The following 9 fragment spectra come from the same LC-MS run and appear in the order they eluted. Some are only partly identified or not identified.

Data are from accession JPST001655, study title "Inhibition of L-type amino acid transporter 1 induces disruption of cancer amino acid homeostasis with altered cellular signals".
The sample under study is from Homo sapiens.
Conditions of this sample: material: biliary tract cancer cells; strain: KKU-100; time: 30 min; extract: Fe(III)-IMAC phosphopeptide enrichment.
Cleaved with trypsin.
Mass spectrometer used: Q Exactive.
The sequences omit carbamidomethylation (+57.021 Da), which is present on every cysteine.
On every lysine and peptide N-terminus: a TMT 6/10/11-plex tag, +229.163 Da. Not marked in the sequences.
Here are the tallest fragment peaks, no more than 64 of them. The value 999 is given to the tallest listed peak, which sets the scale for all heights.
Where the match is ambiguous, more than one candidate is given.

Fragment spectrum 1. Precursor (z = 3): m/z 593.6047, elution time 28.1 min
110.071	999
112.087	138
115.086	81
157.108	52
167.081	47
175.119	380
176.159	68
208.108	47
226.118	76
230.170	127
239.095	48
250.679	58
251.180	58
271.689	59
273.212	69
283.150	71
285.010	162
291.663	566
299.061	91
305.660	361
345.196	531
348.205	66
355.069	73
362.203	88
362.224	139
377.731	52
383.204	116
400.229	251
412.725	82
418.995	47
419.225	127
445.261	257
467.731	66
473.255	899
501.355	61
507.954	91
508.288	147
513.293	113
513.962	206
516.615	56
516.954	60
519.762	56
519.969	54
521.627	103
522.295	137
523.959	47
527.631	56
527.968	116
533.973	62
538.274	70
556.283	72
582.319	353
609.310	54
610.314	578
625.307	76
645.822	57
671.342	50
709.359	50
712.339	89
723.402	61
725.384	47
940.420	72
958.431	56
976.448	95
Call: DQHLNNSSSS(ph)PQR (prob. 70%); else DQHLNNSSS(ph)SPQR (prob. 20%); else DQHLNNSS(ph)SSPQR (prob. 5%)
Same sequence; the site is what is uncertain.
Protein: Pericentriolar material 1 protein (PCM1, Q15154)
Labelled peaks (top candidate): immonium H at 110.071, immonium R-NH3 at 112.087, y1-H2O at 157.108, y1 at 175.119, internal-PQ at 226.118, whole tag at 230.170, b3++ at 305.660, b1 at 345.196, b4++ at 362.203, y3-NH3 at 383.204, y3 at 400.229, b5++ at 419.225, a2 at 445.261, b6-NH3++ at 467.731, b2 at 473.255, b7++ at 519.762, y5-H3PO4 at 556.283, a3 at 582.319, b3 at 610.314, b4 at 723.402, y9-H3PO4 at 958.431

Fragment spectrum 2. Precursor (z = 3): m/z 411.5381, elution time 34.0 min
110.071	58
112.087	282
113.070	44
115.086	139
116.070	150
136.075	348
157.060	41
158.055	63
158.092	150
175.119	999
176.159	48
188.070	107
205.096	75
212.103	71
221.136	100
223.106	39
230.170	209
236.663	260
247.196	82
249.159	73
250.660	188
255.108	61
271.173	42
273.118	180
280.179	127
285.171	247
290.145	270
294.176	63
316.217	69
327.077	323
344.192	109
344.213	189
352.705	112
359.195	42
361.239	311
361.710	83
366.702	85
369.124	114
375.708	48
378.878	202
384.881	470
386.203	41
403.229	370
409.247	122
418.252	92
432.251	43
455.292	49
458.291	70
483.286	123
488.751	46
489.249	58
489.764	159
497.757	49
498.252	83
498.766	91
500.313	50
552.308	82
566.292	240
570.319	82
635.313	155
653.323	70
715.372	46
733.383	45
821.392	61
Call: NRS(ph)YIDR (prob. 99%)
Theoretical neutral mass: 1231.5913 Da; Precursor mass error: +0.9 ppm; Protein: ATP-dependent DNA/RNA helicase DHX36 (DHX36, Q9H2U1)
Labelled peaks: immonium R-NH3 at 112.087, immonium Y at 136.075, y1-NH3 at 158.092, y1 at 175.119, whole tag at 230.170, b2++ at 250.660, y2-NH3 at 273.118, b3-H3PO4++ at 285.171, y2 at 290.145, a1 at 316.217, b1 at 344.213, b4-H3PO4++ at 366.702, parent-H3PO4+++ at 378.878, y3-NH3 at 386.203, y3 at 403.229, b2-NH3 at 483.286, b2 at 500.313, y4 at 566.292, y5-H3PO4 at 635.313

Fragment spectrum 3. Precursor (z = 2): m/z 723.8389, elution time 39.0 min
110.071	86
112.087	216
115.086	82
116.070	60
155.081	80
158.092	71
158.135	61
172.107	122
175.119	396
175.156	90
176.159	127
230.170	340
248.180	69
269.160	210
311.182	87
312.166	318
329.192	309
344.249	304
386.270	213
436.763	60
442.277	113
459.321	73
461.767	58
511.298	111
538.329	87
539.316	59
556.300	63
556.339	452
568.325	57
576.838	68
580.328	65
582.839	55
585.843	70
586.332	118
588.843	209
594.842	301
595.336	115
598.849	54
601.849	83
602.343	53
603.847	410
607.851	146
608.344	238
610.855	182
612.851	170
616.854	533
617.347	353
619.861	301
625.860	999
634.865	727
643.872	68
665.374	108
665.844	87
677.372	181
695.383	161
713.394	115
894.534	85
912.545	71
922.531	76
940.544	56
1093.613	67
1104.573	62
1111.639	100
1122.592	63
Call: RTS(ph)PSS(ph)LPGR (prob. 85%); else RTS(ph)PS(ph)SLPGR (prob. 10%); else RT(ph)SPSS(ph)LPGR (prob. 5%)
Same sequence; the site is what is uncertain.
Theoretical neutral mass: 1445.6632 Da; Precursor mass error: +0.0 ppm; Protein: Transmembrane protein 201 (TMEM201, Q5SNT2)
Labelled peaks (top candidate): immonium R-NH3 at 112.087, y1-NH3 at 158.092, y1 at 175.119, whole tag at 230.170, y3-H2O at 311.182, y3-NH3 at 312.166, y3 at 329.192, b1 at 386.270, y4 at 442.277, a2 at 459.321, y5-H3PO4 at 511.298, b3-H3PO4 at 556.339, y7-H3PO4 at 695.383

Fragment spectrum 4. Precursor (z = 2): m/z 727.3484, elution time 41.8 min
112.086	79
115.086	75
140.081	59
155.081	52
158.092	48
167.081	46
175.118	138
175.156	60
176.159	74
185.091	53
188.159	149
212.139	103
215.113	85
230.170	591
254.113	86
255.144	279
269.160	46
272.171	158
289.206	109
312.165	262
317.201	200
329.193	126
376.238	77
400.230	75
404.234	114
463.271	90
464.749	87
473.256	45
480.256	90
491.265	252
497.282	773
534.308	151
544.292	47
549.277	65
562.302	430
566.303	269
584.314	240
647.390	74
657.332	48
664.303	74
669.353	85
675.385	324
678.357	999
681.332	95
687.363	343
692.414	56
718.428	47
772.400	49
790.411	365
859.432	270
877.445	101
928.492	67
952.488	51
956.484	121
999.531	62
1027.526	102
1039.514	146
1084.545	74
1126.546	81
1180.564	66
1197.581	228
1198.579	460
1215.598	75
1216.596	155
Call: SSSALDS(ph)PAGPR (prob. 99%)
Theoretical neutral mass: 1452.6813 Da; Precursor mass error: +0.7 ppm; Protein: Centrosomal protein of 131 kDa (CEP131, Q9UPN4)
Labelled peaks: immonium R-NH3 at 112.086, internal-GP at 155.081, y1-NH3 at 158.092, y1 at 175.118, whole tag at 230.170, y2-NH3 at 255.144, y2 at 272.171, a1 at 289.206, y3-NH3 at 312.165, b1 at 317.201, y3 at 329.193, a2 at 376.238, y4 at 400.230, b2 at 404.234, a3 at 463.271, b3-H2O at 473.256, y5-NH3 at 480.256, b3 at 491.265, y5 at 497.282, a4 at 534.308, b4-H2O at 544.292, b4 at 562.302, y6-H3PO4 at 566.303, a5 at 647.390, b5 at 675.385, parent-H3PO4++ at 678.357, y7-H3PO4 at 681.332, b6-H2O at 772.400, b6 at 790.411, b7-H3PO4 at 859.432, y10-H3PO4 at 952.488, b8-H3PO4 at 956.484, b9-H3PO4 at 1027.526, y11-H3PO4 at 1039.514, b10-H3PO4 at 1084.545

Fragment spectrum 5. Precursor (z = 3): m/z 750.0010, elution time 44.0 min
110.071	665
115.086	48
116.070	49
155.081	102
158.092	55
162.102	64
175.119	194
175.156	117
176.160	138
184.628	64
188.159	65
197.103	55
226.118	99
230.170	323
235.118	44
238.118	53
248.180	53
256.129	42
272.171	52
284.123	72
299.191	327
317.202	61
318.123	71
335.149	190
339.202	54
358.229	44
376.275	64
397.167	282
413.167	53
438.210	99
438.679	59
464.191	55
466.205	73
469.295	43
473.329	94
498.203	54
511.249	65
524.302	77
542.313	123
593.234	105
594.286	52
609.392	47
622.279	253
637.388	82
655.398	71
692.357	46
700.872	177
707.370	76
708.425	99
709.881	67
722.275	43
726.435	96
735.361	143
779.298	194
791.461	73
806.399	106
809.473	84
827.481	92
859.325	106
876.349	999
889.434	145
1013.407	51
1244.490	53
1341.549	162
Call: S(ph)PQLATPGSSHPGEEECR (prob. 99%)
Theoretical neutral mass: 2246.9830 Da; Precursor mass error: -0.8 ppm; Protein: Histone-lysine N-methyltransferase SETD5 (SETD5, Q9C0A6)
Labelled peaks: immonium H at 110.071, internal-PG at 155.081, y1-NH3 at 158.092, y1 at 175.119, internal-PQ at 226.118, whole tag at 230.170, internal-HP at 235.118, internal-TPG-H2O at 238.118, internal-TPG at 256.129, internal-PGE at 284.123, y2-NH3 at 318.123, y2 at 335.149, internal-PQL at 339.202, b1 at 397.167, internal-PGEE at 413.167, y7++ at 438.679, y3 at 464.191, internal-PGSSH at 466.205, y8-H2O++ at 498.203, b3-H3PO4 at 524.302, y4 at 593.234, a3 at 594.286, b3 at 622.279, b4-H3PO4 at 637.388, a4 at 707.370, b5-H3PO4 at 708.425, y5 at 722.275, b4 at 735.361, y6 at 779.298, b5 at 806.399, b6-H3PO4 at 809.473, y7-NH3 at 859.325, y7 at 876.349, b6-H2O at 889.434, y8 at 1013.407, y11 at 1244.490, y12 at 1341.549

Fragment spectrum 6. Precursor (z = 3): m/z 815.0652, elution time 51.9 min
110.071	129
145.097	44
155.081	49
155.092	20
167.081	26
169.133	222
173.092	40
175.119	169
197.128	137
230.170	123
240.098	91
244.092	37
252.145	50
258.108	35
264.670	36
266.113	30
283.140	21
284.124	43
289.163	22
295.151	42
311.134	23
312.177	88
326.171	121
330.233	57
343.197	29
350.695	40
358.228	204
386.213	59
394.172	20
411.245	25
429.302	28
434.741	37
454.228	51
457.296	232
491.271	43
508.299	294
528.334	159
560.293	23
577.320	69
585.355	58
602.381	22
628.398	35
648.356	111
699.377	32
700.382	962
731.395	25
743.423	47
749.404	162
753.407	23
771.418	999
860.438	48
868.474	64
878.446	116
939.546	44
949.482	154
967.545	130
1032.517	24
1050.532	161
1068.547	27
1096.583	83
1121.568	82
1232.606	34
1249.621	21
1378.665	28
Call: QVAGDAPVEQATAETAS(ph)PVHR (prob. 99%)
Theoretical neutral mass: 2442.1743 Da; Precursor mass error: -0.2 ppm; Protein: Ras-responsive element-binding protein 1 (RREB1, Q92766)
Labelled peaks: immonium H at 110.071, internal-AT-CO at 145.097, internal-AT-H2O at 155.081, internal-PV-CO at 169.133, internal-AT at 173.092, y1 at 175.119, internal-PV at 197.128, whole tag at 230.170, internal-EQ-H2O at 240.098, internal-AGD at 244.092, internal-EQ at 258.108, internal-DAP at 284.124, y5-H3PO4++ at 289.163, y2-NH3 at 295.151, y2 at 312.177, internal-PVE at 326.171, a1 at 330.233, b1 at 358.228, y3 at 411.245, a2 at 429.302, internal-PVEQ at 454.228, b2 at 457.296, y4-NH3 at 491.271, y4 at 508.299, b3 at 528.334, y5-H3PO4 at 577.320, b4 at 585.355, y6-H3PO4 at 648.356, b5 at 700.382, a6 at 743.423, y7-H3PO4 at 749.404, b6-H2O at 753.407, b6 at 771.418, b7 at 868.474, y8-H3PO4 at 878.446, a8 at 939.546, y9-H3PO4 at 949.482, b8 at 967.545, y10-H3PO4 at 1050.532, b9 at 1096.583, y11-H3PO4 at 1121.568, y12-H3PO4 at 1249.621, y13-H3PO4 at 1378.665

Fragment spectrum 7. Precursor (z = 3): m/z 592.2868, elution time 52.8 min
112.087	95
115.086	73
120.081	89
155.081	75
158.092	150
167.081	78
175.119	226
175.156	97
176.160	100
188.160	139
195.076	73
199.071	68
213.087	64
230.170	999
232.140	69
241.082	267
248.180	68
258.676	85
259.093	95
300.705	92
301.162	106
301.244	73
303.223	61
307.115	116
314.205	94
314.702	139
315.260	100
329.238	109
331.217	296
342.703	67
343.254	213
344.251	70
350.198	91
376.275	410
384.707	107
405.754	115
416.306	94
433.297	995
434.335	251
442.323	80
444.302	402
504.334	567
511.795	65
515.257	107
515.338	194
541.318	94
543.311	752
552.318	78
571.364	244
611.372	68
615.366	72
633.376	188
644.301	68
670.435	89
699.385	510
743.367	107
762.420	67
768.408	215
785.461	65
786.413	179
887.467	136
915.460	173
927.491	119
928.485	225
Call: TIAS(ph)DSEEEAGK (prob. 95%)
Theoretical neutral mass: 1773.8439 Da; Precursor mass error: -3.0 ppm; Protein: Protein IWS1 homolog (IWS1, Q96ST2)
Labelled peaks: whole tag at 230.170, a1 at 303.223, b1 at 331.217, y1 at 376.275, a2 at 416.306, y2 at 433.297, b2 at 444.302, y3 at 504.334, b3 at 515.338, y4-H2O at 615.366, y4 at 633.376, b5-H3PO4 at 699.385, y5 at 762.420, b6-H3PO4 at 786.413, b7-H3PO4 at 915.460

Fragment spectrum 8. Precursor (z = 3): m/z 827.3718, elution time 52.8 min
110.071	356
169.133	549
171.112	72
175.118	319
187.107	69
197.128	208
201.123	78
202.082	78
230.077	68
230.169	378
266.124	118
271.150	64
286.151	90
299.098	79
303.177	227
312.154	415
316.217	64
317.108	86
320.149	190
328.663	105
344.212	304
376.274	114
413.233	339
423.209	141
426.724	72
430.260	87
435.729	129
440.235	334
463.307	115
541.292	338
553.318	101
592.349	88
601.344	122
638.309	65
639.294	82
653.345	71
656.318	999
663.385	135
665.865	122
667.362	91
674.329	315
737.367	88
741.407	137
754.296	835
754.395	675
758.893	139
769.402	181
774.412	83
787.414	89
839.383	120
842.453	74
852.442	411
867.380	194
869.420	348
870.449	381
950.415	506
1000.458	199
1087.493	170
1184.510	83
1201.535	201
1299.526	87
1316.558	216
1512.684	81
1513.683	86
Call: NS(ph)QDITPVDNSMDSNIHQR (prob. 99%)
Theoretical neutral mass: 2479.1002 Da; Precursor mass error: -2.7 ppm; Protein: Neogenin (NEO1, Q92859)
Labelled peaks: immonium H at 110.071, internal-PV-CO at 169.133, y1 at 175.118, internal-PV at 197.128, internal-NS at 202.082, internal-DN at 230.077, whole tag at 230.169, internal-HQ at 266.124, y2-NH3 at 286.151, internal-DNS-H2O at 299.098, y2 at 303.177, internal-PVD at 312.154, a1 at 316.217, internal-DNS at 317.108, b1 at 344.212, b2-H3PO4 at 413.233, y3-NH3 at 423.209, y3 at 440.235, b3-H3PO4 at 541.292, y4 at 553.318, b4-H3PO4 at 656.318, y5 at 667.362, y6-NH3 at 737.367, b4 at 754.296, y6 at 754.395, b5-H3PO4 at 769.402, a5 at 839.383, b5 at 867.380, y7 at 869.420, b6-H3PO4 at 870.449, b6-H2O at 950.415, y8 at 1000.458, y9 at 1087.493, y10-NH3 at 1184.510, y10 at 1201.535, y11-NH3 at 1299.526, y11 at 1316.558, y13 at 1512.684, y13 isotope at 1513.683

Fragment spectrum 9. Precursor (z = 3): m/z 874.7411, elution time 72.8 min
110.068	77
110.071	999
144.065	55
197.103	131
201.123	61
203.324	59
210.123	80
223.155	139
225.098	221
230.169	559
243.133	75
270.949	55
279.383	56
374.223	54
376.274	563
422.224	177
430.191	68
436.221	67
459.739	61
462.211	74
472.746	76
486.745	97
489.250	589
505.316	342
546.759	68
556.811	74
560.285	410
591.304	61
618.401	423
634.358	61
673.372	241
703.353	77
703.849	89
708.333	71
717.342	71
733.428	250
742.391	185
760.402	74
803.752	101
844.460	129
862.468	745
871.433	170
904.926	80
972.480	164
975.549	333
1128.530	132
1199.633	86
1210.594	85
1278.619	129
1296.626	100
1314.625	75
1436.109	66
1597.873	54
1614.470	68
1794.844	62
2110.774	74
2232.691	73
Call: GSDALSET(ph)SS(ph)VSHIEDLEK (prob. 25%); else GSDALS(ph)ETSS(ph)VSHIEDLEK (prob. 25%); else GSDALSET(ph)S(ph)SVSHIEDLEK (prob. 20%); else GSDALS(ph)ETS(ph)SVSHIEDLEK (prob. 15%)
Same sequence; the site is what is uncertain.
Protein: Pyridoxal-dependent decarboxylase domain-containing protein 1 (PDXDC1, Q6P996)
Labelled peaks (top candidate): immonium H at 110.071, internal-SH-CO at 197.103, internal-LS at 201.123, internal-SH at 225.098, whole tag at 230.169, internal-IE at 243.133, b2 at 374.223, y1 at 376.274, b3 at 489.250, y2 at 505.316, y7++ at 556.811, b4 at 560.285, y3 at 618.401, b5 at 673.372, y4 at 733.428, b6-H2O at 742.391, b6 at 760.402, y5-H2O at 844.460, y5 at 862.468, b7-H2O at 871.433, b8-H3PO4 at 972.480, y6 at 975.549, y8 at 1199.633